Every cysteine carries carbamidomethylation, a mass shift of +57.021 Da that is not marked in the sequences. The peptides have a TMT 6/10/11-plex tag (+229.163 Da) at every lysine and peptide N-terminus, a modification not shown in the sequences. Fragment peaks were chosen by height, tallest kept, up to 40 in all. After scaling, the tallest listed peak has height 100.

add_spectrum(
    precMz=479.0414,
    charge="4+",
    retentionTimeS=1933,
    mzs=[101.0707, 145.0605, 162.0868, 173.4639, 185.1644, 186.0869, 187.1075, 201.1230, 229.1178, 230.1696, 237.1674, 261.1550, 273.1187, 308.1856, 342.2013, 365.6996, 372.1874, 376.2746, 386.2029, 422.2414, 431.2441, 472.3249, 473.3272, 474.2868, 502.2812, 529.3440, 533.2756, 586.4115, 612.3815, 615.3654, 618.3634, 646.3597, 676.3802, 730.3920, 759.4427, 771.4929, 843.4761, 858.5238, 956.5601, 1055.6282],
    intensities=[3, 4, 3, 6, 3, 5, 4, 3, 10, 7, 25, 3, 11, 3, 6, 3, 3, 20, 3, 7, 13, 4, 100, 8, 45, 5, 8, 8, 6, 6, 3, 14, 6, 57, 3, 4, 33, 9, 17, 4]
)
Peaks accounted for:
376.2746: y1
473.3272: y2
237.1674: y2^2
586.4115: y3
771.4929: y5
858.5238: y6
431.2441: b2
502.2812: b3
615.3654: b4
730.3920: b5
843.4761: b6
956.5601: b7
1055.6282: b8
474.2868: a3
145.0605: internal-SG
186.0869: internal-NA
187.1075: internal-VS
201.1230: internal-ID-CO
229.1178: internal-ID
273.1187: internal-SGQ
342.2013: internal-IDL
372.1874: internal-VSGQ
386.2029: internal-SGQL
101.0707: Imm-Q
230.1696: cleaved tag
Top hit: SNAIDLLVSGQLPK - 99%
Mods: only the fixed ones; Chemical formula: C80[13C]8H151N19[15N]2O25; Calculated mass: 1912.1399 Da; Mass error: -1.8 ppm; Matched intensity: 84%; Bonds covered: 11 of 13; From protein: Putative bifunctional purine biosynthesis protein (CTHT_0057880, G0SCN7); Organism: Chaetomium thermophilum; Observed mass: 1912.136 Da

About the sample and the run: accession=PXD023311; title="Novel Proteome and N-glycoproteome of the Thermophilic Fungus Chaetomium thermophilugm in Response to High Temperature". The sample was obtained from Thermochaetoides thermophila. Recorded for this sample: strain: CGMCC 3.17990; material: mycelium; medium: CCM medium; time: 3 days growth; temperature: 30, 50 and 55 °C mixed in one TMT set; fraction: 2. The proteins underwent trypsin digestion. Spectra were recorded on Q Exactive Plus using HCD fragmentation.